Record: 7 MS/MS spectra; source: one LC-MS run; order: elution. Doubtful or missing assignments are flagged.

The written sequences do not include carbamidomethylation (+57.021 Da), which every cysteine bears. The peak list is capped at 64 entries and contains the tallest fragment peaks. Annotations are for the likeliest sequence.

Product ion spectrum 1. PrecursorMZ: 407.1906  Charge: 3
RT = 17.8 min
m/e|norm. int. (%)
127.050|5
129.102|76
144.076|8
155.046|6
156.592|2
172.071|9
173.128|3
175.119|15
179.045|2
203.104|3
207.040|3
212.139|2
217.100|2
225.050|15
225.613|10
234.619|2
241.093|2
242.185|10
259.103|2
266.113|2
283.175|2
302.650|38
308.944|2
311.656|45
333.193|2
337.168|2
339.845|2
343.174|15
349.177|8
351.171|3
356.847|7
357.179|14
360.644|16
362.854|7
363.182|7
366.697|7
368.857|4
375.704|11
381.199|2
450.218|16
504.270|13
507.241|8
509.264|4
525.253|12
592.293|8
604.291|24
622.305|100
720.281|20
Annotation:
175.119,y1+ +R
156.592,y2++ +H
720.281,y6+
360.644,y6++
172.071,b2+ +NG
259.103,b3+ +S
381.199,y3-H2O+
234.619,y4-H3PO4++
525.253,y5-H3PO4+
622.305,y6-H3PO4+
311.656,y6-H3PO4++
375.704,y7-H3PO4++
504.270,y10-H3PO4++
155.046,b2-NH3+
241.093,b3-H2O+
144.076,a2+
242.185,int LK
283.175,int KPG
Suggested sequence: NGSLKPGS(ph)SHR - 50%; or NGSLKPGSS(ph)HR - 50%
Localization is not certain.
Protein: Tyrosine-protein kinase BTK (BTK, Q06187)

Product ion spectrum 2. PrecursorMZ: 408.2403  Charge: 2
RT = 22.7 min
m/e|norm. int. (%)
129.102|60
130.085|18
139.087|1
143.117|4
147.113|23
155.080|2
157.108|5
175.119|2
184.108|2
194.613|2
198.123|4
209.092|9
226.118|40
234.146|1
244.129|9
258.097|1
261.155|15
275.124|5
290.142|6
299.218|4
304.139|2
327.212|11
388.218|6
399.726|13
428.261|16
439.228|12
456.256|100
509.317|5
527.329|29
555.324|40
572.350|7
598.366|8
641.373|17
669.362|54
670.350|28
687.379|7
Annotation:
147.113,y1+ +K
261.155,y2+ +N
327.212,b3+ +RGL
456.256,b4+ +E
555.324,b5+ +V
669.362,b6+ +N
129.102,y1-H2O+
130.085,y1-NH3+
244.129,y2-NH3+
439.228,b4-NH3+
299.218,a3+
428.261,a4+
527.329,a5+
641.373,a6+
399.726,prec-NH3++
Suggested sequence: RGLEVNK - 55%

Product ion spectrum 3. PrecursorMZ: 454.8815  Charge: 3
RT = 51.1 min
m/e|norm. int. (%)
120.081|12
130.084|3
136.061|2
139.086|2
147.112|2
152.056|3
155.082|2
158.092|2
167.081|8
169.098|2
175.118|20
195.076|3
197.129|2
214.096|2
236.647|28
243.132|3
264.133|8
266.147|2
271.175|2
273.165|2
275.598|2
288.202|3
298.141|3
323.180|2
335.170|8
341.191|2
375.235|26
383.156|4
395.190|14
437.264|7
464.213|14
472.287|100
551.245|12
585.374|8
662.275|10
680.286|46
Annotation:
175.118,y1+ +R
288.202,y2+ +L
375.235,y3+ +S
472.287,y4+ +P
236.647,y4++
585.374,y5+ +L
158.092,y1-NH3+
271.175,y2-NH3+
383.156,b4-H3PO4+
551.245,b6-H3PO4+
680.286,b7-H3PO4+
169.098,int PA
243.132,int EL
266.147,int PPA
298.141,int PAE
395.190,int PPAE
Suggested sequence: SES(ph)PPAELPSLR - 75%; or S(ph)ESPPAELPSLR - 20%
Localization is not certain.
Protein: E3 ubiquitin-protein ligase TRIP12 (TRIP12, Q14669)

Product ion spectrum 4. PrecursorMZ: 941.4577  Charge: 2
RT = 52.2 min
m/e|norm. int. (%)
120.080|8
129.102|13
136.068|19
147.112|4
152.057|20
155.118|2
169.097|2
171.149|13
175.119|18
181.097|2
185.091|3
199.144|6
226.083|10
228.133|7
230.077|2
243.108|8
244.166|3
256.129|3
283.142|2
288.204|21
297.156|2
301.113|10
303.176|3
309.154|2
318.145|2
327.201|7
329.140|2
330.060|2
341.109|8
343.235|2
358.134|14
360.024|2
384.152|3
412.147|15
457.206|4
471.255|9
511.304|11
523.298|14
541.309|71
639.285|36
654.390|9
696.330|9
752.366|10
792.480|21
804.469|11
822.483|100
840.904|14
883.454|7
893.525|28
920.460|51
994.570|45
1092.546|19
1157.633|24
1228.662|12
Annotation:
175.119,y1+ +R
288.204,y2+ +I
639.285,y5+ +PSS(ph)
752.366,y6+ +L
920.460,y8+ +PA
1092.546,y10+ +TA
199.144,b2+ +VV
327.201,b3+ +Q
541.309,y5-H3PO4+
654.390,y6-H3PO4+
822.483,y8-H3PO4+
893.525,y9-H3PO4+
994.570,y10-H3PO4+
1157.633,y11-H3PO4+
1228.662,y12-H3PO4+
171.149,a2+
169.097,int AP
185.091,int PS
228.133,int VQ
230.077,int ND
243.108,int QN
301.113,int NDA
358.134,int QND
457.206,int VQND
Suggested sequence: VVQNDAYTAPALPSS(ph)IR - 65%; or VVQNDAYTAPALPS(ph)SIR - 30%
Localization is not certain.
Protein: Polymerase delta-interacting protein 3 (POLDIP3, Q9BY77)

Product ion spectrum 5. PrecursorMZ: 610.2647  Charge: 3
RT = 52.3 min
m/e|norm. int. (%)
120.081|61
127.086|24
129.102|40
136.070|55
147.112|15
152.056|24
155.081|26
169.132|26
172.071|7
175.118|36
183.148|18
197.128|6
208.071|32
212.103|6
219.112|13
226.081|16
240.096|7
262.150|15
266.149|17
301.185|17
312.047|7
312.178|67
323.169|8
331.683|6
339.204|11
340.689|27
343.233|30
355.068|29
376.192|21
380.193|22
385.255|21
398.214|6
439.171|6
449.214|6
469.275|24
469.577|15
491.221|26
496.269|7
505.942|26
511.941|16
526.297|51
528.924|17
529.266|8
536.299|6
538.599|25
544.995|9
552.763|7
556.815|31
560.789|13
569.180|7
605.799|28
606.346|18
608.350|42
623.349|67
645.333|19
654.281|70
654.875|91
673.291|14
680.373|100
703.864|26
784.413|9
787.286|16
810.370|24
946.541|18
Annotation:
147.112,y1+ +K
301.185,y3+ +GP
469.275,y5+ +PA
526.297,y6+ +G
623.349,y7+ +P
312.178,y7++
680.373,y8+ +G
340.689,y8++
219.112,b2+ +FA
129.102,y1-H2O+
212.103,int GPG
323.169,int PGPA
380.193,int PGPAG
120.081,immonium F
Suggested sequence: FAFS(ph)SEDEGVGPGPAGPK - 50%; or FAFSS(ph)EDEGVGPGPAGPK - 40%
Localization is not certain.
Protein: Microtubule-associated serine/threonine-protein kinase 3 (MAST3, O60307)

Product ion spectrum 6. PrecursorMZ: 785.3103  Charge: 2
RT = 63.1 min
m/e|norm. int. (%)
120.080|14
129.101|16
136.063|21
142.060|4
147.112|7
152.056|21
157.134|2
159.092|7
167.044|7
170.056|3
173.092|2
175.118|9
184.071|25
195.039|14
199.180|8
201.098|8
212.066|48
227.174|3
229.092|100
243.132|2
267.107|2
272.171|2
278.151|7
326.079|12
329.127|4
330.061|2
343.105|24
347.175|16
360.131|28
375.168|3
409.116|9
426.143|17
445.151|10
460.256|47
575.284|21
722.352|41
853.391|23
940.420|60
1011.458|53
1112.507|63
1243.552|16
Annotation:
147.112,y1+ +K
278.151,y2+ +M
445.151,y3+ +S(ph)
229.092,b2+ +NN
360.131,b3+ +M
129.101,y1-H2O+
347.175,y3-H3PO4+
460.256,y4-H3PO4+
575.284,y5-H3PO4+
722.352,y6-H3PO4+
853.391,y7-H3PO4+
940.420,y8-H3PO4+
1011.458,y9-H3PO4+
1112.507,y10-H3PO4+
1243.552,y11-H3PO4+
212.066,b2-NH3+
343.105,b3-NH3+
201.098,a2+
173.092,int TA
120.080,immonium F
Suggested sequence: NNMTASMFDLS(ph)MK - 99%
Calculated monoisotopic mass: 1568.6074 Da; Order taken from the database: T4-L10

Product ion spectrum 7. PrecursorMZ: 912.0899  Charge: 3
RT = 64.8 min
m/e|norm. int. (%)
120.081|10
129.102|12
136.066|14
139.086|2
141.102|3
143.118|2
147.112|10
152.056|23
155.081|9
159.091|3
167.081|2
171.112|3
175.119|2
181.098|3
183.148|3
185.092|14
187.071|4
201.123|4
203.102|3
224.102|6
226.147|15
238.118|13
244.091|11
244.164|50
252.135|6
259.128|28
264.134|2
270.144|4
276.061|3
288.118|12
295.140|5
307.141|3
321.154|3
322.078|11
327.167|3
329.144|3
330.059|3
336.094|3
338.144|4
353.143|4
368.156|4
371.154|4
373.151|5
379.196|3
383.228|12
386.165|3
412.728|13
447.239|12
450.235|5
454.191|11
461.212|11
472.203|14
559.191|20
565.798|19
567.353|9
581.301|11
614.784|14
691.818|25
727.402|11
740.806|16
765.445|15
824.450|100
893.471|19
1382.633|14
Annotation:
147.112,y1+ +K
244.164,y2+ +P
727.402,y7+
824.450,y8+ +P
412.728,y8++
740.806,y14++
187.071,b2+ +AD
288.118,b3+ +T
129.102,y1-H2O+
893.471,y9-H3PO4+
447.239,y9-H3PO4++
614.784,y12-H3PO4++
1382.633,y14-H3PO4+
691.818,y14-H3PO4++
371.154,b4-H2O+
472.203,b5-H2O+
155.081,int PG
185.092,int TT-H2O
201.123,int SL
203.102,int TT
252.135,int PPG
270.144,int PTA
322.078,int PGS(ph)
336.094,int S(ph)PA
383.228,int PTAI
Suggested sequence: ADTTTPTPTAILAPGS(ph)PAS(ph)PPGSLEPK - 90%
Calculated monoisotopic mass: 2733.2551 Da; Protein: Bromodomain-containing protein 2 (BRD2, P25440); Order taken from the database: A1-D2, T4-A13, P14-S19, P21-E25

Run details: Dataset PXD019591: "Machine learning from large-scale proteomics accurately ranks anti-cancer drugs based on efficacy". Organism of origin: Homo sapiens. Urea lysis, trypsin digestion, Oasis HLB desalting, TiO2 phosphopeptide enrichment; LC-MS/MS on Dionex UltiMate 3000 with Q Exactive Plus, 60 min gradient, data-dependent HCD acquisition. The sample: material: cancer cell line. The proteins were cleaved with trypsin. The instrument in this experiment was Q Exactive Plus.